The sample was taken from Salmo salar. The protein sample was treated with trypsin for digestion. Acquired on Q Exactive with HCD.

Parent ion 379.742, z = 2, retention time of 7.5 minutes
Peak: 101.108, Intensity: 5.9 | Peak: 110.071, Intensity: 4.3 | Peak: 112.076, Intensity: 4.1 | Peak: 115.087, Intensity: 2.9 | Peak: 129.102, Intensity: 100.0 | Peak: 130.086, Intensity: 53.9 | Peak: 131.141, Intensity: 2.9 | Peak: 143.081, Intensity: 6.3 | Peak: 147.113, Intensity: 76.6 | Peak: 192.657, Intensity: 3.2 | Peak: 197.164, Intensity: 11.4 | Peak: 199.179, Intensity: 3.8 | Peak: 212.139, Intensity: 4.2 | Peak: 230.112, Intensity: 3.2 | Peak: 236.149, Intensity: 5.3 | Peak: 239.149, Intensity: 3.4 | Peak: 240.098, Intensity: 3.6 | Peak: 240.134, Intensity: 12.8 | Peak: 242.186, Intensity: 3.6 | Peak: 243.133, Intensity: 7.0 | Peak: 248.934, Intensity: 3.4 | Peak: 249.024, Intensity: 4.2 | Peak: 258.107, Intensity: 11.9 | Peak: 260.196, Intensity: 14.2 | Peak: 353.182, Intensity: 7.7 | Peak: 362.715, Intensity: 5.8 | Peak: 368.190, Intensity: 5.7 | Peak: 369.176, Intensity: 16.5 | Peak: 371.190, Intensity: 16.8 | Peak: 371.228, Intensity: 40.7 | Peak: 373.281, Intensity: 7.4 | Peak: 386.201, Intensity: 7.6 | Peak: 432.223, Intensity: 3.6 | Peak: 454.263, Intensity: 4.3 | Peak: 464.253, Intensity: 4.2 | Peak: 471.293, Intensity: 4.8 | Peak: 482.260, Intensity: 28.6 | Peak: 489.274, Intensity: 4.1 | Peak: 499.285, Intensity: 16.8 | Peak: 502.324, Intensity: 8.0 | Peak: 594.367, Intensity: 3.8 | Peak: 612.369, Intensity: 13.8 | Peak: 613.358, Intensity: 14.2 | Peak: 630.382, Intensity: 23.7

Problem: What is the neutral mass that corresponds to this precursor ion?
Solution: In daltons, 757.469, from (m/z − 1.00728) × 2.

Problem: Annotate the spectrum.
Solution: a1 (101.108); y1-18 (129.102); y1-17 (130.086); y1 (147.113); internal AEG-18 (240.098); y2-18 (242.186); internal AEG (258.107); y2 (260.196); b4-18 (368.190); b4-17 (369.176); internal AEGL (371.190); prec-17^2+ (371.228); y3 (373.281); b4 (386.201); a5 (471.293); b5-17 (482.260); b5 (499.285); b6 (612.369); y6-17 (613.358); y6 (630.382)

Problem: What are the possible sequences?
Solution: KAEGLIK 85% / KAGELIK 5%

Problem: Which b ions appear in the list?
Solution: b4, b5 and b6.

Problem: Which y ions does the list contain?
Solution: y1, y2, y3 and y6.

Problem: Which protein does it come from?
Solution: Zinc finger protein RFP (LOC106602751, A0A1S3RFI5), residues 266 to 272; it is shared, with other genes numbering 1.

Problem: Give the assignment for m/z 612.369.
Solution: The annotation at m/z 612.369 is b6, which stands for the first 6 residues (KAEGLI), charge 1+.